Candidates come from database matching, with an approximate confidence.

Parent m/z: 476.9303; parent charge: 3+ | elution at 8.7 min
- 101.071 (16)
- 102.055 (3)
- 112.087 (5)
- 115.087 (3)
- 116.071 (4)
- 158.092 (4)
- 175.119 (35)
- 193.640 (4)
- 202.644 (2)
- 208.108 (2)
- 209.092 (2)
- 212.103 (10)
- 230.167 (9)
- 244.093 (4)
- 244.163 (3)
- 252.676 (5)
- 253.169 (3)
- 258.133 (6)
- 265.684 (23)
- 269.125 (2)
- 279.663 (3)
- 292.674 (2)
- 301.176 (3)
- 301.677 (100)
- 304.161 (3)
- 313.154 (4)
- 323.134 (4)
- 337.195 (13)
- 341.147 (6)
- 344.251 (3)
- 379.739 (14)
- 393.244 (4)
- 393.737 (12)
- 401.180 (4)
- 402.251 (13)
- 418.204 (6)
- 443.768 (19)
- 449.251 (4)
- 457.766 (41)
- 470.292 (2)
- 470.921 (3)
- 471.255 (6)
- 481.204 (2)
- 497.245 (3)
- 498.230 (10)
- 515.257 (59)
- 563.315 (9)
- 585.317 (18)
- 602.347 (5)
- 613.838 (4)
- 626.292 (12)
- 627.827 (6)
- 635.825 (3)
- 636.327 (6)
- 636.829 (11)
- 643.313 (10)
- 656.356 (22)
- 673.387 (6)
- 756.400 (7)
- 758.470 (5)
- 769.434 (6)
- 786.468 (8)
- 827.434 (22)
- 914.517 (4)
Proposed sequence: [TMT6plex]-RTDALQPNER (prob. 99%)
PTMs: a TMT 6/10/11-plex tag on the N-terminus
Monoisotopic mass: 1427.7684 Da
Mass error: +0.5 ppm
Explained intensity: 77%
Organism: Gallus gallus
Neutral mass: 1427.769 Da
Ions assigned: 175.12: y1; 304.16: y2; 418.20: y3; 515.26: y4; 258.13: y4^2; 643.31: y5; 756.40: y6; 827.43: y7; 193.64: b1^2; 244.16: b2^2; 602.35: b3; 301.68: b3^2; 673.39: b4; 337.20: b4^2; 786.47: b5; 393.74: b5^2; 914.52: b6; 457.77: b6^2; 563.32: b8^2; 158.09: y1-NH3; 401.18: y3-NH3; 497.25: y4-H2O; 498.23: y4-NH3; 626.29: y5-NH3; 313.15: y5-H2O^2; 470.29: b2-NH3; 585.32: b3-NH3; 292.67: b3-H2O^2; 656.36: b4-NH3; 769.43: b5-NH3; 449.25: b6-NH3^2; 758.47: a5; 471.26: prec-NH3^3; 212.10: PN internal; 244.09: NE internal; 323.13: PNE-H2O internal; 341.15: PNE internal; 101.07: imm. Q; 102.06: imm. E; 112.09: imm. R-NH3

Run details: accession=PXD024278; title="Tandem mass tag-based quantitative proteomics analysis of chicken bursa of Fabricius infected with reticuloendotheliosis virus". Sample from Gallus gallus. Sample conditions: strain: specific-pathogen-free chicken; material: bursa of Fabricius; fraction: 8. Protease for the digest: trypsin. Precursors were fragmented using HCD; instrument: Q Exactive Plus.